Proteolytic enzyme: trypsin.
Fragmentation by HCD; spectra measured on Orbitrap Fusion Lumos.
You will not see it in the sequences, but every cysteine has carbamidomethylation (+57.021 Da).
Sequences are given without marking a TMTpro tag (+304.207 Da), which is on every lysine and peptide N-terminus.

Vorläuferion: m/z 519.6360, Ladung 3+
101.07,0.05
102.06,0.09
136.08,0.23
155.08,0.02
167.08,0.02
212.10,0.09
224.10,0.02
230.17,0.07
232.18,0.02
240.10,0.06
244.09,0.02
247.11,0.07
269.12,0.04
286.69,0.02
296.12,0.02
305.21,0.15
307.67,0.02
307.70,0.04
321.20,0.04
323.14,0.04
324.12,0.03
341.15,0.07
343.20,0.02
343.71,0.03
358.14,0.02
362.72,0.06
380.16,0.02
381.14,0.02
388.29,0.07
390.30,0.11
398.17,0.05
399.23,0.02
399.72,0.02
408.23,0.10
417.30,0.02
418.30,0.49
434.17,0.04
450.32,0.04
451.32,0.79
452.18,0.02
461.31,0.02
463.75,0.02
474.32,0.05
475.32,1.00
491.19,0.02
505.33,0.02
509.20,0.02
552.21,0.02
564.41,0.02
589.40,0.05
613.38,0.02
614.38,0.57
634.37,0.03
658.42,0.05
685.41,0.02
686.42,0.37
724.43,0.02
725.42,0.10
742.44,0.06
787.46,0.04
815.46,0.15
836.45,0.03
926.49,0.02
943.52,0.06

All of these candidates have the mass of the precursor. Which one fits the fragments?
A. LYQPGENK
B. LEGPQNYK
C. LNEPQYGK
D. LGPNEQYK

Answer: D
Matches (b and y ions) = 2 for A, 5 for B, 2 for C and 9 for D.

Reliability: 99%
Fragment matches:
m/z 101.07: imm Q
m/z 102.06: imm E
m/z 136.08: imm Y
m/z 155.08: int GP
m/z 212.10: int PN
m/z 244.09: int NE
m/z 269.12: int GPN
m/z 305.21: whole tag
m/z 307.70: y2^2
m/z 323.14: int PNE-H2O
m/z 341.15: int PNE
m/z 390.30: a1
m/z 398.17: int GPNE
m/z 418.30: b1
m/z 451.32: y1
m/z 475.32: b2
m/z 614.38: y2
m/z 658.42: a4
m/z 686.42: b4
m/z 724.43: y3-H2O
m/z 725.42: y3-NH3
m/z 742.44: y3
m/z 787.46: a5
m/z 815.46: b5
m/z 926.49: b6-NH3
m/z 943.52: b6